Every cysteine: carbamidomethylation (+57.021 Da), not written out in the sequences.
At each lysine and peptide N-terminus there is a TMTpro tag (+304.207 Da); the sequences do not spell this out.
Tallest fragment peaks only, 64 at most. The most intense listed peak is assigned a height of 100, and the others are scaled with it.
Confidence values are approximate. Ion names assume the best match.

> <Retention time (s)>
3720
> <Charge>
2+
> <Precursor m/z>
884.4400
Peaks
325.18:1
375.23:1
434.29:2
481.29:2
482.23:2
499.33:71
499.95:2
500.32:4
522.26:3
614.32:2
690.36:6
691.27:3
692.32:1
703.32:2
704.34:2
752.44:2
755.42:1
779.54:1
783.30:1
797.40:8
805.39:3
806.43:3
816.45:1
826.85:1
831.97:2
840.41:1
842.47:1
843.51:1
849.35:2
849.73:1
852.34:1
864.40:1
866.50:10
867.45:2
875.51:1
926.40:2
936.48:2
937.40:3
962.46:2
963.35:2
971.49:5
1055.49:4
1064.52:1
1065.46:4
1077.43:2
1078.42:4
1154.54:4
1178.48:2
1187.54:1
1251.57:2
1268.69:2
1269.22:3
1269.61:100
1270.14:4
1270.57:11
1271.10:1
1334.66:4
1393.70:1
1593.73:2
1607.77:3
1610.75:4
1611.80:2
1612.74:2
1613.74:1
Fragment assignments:
* 499.33 = y5
* 971.49 = y9
* 1334.66 = y12 +FTD
* 797.40 = b4
* 926.40 = b5 +E
* 1055.49 = b6 +E
* 1154.54 = b7 +V
* 1269.61 = b8 +D
* 1593.73 = b12
* 482.23 = y5-NH3
What it could be: {"EFTDEEVDPGAVR": "confident"}
Calculated mass: 1766.8647 Da
Bond coverage: 7 of 12
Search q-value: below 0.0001
Protein's organism: Streptomyces formicae
Stretches of unproven order: F2-D4, P9-V12

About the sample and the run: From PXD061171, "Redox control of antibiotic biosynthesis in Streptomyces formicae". The sample was obtained from Streptomyces formicae. The sample: material: whole-cell biomass; medium: SFM agar; time: 5 days growth. Enzyme used for proteolysis: trypsin. Instrument = Orbitrap Eclipse; fragmentation = CID. Fragments were measured at unit resolution, so match them within 0.5 m/z.